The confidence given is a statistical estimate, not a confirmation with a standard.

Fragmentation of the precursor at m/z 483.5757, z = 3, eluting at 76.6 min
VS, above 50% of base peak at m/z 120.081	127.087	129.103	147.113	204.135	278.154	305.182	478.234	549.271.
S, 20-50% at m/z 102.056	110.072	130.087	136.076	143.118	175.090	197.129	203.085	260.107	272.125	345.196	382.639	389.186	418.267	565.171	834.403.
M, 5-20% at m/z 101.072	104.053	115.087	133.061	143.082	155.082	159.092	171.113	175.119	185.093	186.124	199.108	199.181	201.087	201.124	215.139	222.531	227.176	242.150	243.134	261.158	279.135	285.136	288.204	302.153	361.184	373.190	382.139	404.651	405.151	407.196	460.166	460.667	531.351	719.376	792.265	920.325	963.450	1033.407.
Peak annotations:
147.113	y1 +K
278.154	y2 +M
407.196	y3 +E
478.234	y4 +A
549.271	y5 +A
719.376	y7 +GL
834.403	y8 +N[+0.9840]
963.450	y9 +E
203.085	b2 +AM
260.107	b3 +G
373.190	b4 +L
129.103	y1-H2O
130.087	y1-NH3
389.186	y3-H2O
175.090	a2
345.196	a4
242.150	internal GLA
272.125	internal AAE
302.153	internal MGL
102.056	E immonium
104.053	M immonium
Assignment: AMGLLEN[+0.9840]GLAAEMK
Certainty: 0.99
Chemical formula: C61H105N15O21S2 | Error: +0.1 ppm | Share of listed intensity explained: 43% | Backbone bonds with an ion: 11 of 13 | From protein: Barttin (BSND, Q8WZ55)

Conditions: Source species: Homo sapiens. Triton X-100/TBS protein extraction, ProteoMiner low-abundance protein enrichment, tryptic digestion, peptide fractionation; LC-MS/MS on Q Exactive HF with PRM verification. Recorded for this sample: material: kidney tissue; method: LC-MS/MS, Q Exactive HF. The protease here was trypsin. Fragmentation: HCD.